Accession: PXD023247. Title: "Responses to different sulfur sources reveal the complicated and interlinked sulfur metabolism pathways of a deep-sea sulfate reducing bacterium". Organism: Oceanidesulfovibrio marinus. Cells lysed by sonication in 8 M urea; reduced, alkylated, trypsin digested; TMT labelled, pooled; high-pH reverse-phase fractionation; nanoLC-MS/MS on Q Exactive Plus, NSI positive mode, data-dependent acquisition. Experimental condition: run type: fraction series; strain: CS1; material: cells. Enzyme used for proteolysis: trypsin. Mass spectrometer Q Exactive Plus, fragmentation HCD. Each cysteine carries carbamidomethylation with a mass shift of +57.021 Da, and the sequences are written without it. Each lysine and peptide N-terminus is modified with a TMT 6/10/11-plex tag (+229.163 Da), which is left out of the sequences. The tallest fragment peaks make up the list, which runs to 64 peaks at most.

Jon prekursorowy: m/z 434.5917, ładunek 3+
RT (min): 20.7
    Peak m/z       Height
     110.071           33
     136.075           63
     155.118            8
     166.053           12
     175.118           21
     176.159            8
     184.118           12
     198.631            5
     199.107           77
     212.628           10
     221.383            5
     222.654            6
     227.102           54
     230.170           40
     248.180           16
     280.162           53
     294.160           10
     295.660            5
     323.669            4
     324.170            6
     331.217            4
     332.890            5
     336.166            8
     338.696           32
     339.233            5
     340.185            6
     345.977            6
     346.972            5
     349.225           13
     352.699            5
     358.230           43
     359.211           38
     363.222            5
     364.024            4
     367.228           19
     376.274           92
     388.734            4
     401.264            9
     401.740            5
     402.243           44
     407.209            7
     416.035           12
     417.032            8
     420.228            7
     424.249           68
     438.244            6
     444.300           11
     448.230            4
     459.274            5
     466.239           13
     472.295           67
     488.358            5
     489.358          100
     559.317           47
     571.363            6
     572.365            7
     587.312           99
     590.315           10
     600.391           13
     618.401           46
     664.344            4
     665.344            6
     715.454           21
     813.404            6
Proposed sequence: HGYPELK (very high)
Mods: only the fixed ones; Theoretical neutral mass: 1300.7545 Da; Precursor mass error: -1.0 ppm; Share of listed intensity explained: 64%; Bonds covered: 6 of 6; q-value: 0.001; Precursor neutral mass: 1300.753 Da; Residues the ladder does not order: none
Explained peaks:
ion	m/z
imm. H	110.071
imm. Y	136.075
b1^2	184.118
internal-PE-CO	199.107
b2^2	212.628
internal-PE	227.102
whole tag	230.170
b3^2	294.160
a1	339.233
internal-PEL	340.185
y4-H2O^2	349.225
y4^2	358.230
b1	367.228
y1	376.274
b5^2	407.209
b2	424.249
y2	489.358
a3	559.317
b3	587.312
y3-H2O	600.391
y3	618.401
y4	715.454
b5	813.404